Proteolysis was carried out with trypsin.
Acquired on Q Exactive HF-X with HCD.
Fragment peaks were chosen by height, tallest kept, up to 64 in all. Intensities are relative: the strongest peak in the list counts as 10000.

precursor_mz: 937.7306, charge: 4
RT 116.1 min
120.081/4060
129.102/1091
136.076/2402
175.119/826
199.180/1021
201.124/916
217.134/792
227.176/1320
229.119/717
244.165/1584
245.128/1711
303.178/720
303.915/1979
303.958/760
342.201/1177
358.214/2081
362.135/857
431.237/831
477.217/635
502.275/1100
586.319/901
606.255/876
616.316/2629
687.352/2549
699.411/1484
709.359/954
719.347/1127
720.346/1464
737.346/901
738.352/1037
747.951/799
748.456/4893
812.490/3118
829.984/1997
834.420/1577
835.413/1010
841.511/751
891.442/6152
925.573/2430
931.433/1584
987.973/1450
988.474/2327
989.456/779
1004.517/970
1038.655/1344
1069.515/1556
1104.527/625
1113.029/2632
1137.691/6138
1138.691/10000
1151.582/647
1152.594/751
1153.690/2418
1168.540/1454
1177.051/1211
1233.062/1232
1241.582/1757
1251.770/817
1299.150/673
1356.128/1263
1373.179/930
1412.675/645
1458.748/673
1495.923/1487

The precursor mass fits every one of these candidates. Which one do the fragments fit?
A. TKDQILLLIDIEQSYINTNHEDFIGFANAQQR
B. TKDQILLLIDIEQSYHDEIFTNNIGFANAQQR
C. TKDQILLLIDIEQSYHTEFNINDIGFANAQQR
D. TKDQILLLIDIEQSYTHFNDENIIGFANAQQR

A, which is TKDQILLLIDIEQSYINTNHEDFIGFANAQQR. Match counts for b and y ions: 23 for A, 20 for B, 20 for C and 21 for D.

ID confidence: 99%
Assignments: 175.119 [y1 +R], 303.178 [y2 +Q], 431.237 [y3 +Q], 502.275 [y4 +A], 616.316 [y5 +N], 687.352 [y6 +A], 834.420 [y7 +F], 891.442 [y8 +G], 1004.517 [y9 +I], 1151.582 [y10 +F], 931.433 [y16++], 987.973 [y17++ +I], 1069.515 [y18++ +Y], 1113.029 [y19++ +S], 1177.051 [y20++ +Q], 1241.582 [y21++ +E], 586.319 [b5], 699.411 [b6 +L], 812.490 [b7 +L], 925.573 [b8 +L], 1038.655 [b9 +I], 1153.690 [b10 +D], 1299.150 [b22++], 1168.540 [y20-NH3++], 1233.062 [y21-NH3++], 199.180 [internal IL-CO], 201.124 [internal ID-CO], 227.176 [internal IL], 229.119 [internal ID], 342.201 [internal LID], 120.081 [Imm-F], 136.076 [Imm-Y], 988.474 [y17++ 13C], 1152.594 [y10 13C]